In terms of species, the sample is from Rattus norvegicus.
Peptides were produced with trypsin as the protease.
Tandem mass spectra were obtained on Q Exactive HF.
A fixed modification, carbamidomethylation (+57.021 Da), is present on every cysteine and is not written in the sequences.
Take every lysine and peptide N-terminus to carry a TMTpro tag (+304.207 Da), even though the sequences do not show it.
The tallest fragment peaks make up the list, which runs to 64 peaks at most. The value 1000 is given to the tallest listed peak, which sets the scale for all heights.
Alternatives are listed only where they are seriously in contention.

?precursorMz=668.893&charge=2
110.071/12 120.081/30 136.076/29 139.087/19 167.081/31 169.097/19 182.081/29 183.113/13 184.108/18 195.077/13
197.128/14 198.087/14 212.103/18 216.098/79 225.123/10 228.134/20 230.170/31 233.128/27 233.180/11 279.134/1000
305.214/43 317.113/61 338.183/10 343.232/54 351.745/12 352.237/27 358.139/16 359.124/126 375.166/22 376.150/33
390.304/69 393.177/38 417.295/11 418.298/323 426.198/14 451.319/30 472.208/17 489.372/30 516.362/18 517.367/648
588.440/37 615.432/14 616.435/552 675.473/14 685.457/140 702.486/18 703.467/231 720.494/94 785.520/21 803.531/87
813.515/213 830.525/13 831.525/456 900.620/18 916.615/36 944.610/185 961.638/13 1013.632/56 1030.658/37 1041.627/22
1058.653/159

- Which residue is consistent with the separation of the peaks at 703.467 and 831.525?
  The gap amounts to 128.058; the matching residue is glutamine (Q) at residue mass 128.059.

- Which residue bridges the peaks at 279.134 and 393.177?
  The peaks are 114.043 apart, matching asparagine (N) with residue mass 114.043.

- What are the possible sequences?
  LVVSQLNPY
Confidence: almost certain

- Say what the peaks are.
  imm Y (136.08) | y1 (182.08) | internal NP-28 (184.11) | internal SQ-18 (198.09) | internal NP (212.10) | internal SQ (216.10) | internal LN (228.13) | y2 (279.13) | tag ion (305.21) | y3-18 (375.17) | y3-17 (376.15) | a1 (390.30) | y3 (393.18) | b1 (418.30) | a2 (489.37) | b2 (517.37) | a3 (588.44) | b3 (616.44) | a4 (675.47) | b4-18 (685.46) | b4 (703.47) | a5 (803.53) | b5-18 (813.52) | b5 (831.53) | a6 (916.62) | b6 (944.61) | a7 (1030.66) | b7-17 (1041.63) | b7 (1058.65)

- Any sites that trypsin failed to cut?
  Missed cleavages: none.

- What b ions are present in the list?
  b1, b2, b3, b4, b5, b6 and b7.

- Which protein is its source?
  Adhesion G protein-coupled receptor L1 (Adgrl1, O88917), residues 290 to 298.